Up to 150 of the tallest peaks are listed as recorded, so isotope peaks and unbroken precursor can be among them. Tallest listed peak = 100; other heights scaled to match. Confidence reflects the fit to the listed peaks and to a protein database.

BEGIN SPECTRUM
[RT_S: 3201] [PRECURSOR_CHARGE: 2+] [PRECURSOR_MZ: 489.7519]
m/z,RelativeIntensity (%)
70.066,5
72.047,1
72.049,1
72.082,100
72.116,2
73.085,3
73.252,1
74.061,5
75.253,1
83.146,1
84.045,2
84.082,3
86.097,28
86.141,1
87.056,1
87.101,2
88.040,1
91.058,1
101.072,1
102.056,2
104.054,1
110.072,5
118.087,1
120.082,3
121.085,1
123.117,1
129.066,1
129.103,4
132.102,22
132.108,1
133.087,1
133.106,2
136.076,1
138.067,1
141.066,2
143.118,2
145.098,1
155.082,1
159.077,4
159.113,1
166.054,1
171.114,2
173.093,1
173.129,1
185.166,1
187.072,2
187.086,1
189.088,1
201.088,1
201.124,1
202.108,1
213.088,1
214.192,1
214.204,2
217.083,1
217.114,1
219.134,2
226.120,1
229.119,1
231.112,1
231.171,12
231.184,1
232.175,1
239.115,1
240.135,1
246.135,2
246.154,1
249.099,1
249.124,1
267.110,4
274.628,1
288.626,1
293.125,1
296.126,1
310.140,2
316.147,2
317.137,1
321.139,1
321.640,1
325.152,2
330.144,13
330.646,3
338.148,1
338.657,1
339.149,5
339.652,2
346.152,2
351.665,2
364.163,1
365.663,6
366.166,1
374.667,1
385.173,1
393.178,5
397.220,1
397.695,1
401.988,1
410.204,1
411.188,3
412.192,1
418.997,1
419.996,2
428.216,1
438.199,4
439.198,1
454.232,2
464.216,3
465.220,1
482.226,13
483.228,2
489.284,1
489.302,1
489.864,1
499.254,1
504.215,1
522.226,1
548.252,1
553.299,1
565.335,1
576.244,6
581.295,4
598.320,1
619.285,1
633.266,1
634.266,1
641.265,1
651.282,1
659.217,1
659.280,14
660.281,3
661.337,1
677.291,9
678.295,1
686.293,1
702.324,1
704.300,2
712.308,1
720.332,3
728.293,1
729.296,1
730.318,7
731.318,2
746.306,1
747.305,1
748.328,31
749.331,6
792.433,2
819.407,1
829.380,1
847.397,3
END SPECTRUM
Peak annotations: 70.066 P immonium | 72.082 V immonium | 73.085 V immonium isotope | 74.061 T immonium | 84.045 E-H2O immonium | 86.097 L/I immonium | 87.101 L/I immonium isotope | 88.040 D immonium | 102.056 E immonium | 110.072 H immonium | 132.102 y1 | 133.106 y1 isotope | 143.118 int AV-CO | 145.098 int TA-CO | 155.082 int TA-H2O | 171.114 int AV | 173.093 int TA | 189.088 int DT-CO | 213.088 int PD | 217.083 int DT | 231.112 b4++ | 231.171 y2 | 232.175 y2 isotope | 239.115 a2 | 249.099 b2-H2O | 267.110 b2 | 288.626 b5++ | 310.140 int PPD | 330.144 b6-H2O++ | 330.646 b6-H2O++ isotope | 339.149 b6++ | 339.652 b6++ isotope | 346.152 b3-H2O | 364.163 b3 | 365.663 b7-H2O++ | 366.166 b7-H2O++ isotope | 374.667 b7++ | 385.173 int PDTA | 411.188 int PPDT | 412.192 int PPDT isotope | 482.226 int PPDTA | 483.228 int PPDTA isotope | 548.252 a5 | 576.244 b5 | 581.295 int PPDTAV | 659.280 b6-H2O | 660.281 b6-H2O isotope | 677.291 b6 | 678.295 b6 isotope | 720.332 a7 | 730.318 b7-H2O | 731.318 b7-H2O isotope | 748.328 b7 | 749.331 b7 isotope | 819.407 a8 | 829.380 b8-H2O | 847.397 b8
Possible peptides:
1. HEPPDTAVL (0.99)
Precursor mass error: +7.6 ppm
Matched intensity: 76%
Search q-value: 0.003
From protein: Coiled-coil domain-containing protein R3HCC1L (R3HCC1L, Q7Z5L2)
Position in protein: 347-355
Species: Homo sapiens
Residues the ladder does not order: H1-E2

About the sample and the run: Species: Homo sapiens. Recorded for this sample: strain: HAP1; material: cultured cells; extract: HLA class I immunopeptides (W6/32 immunoprecipitation). No protease was added before measurement. Recorded with HCD fragmentation (instrument: Q Exactive HF).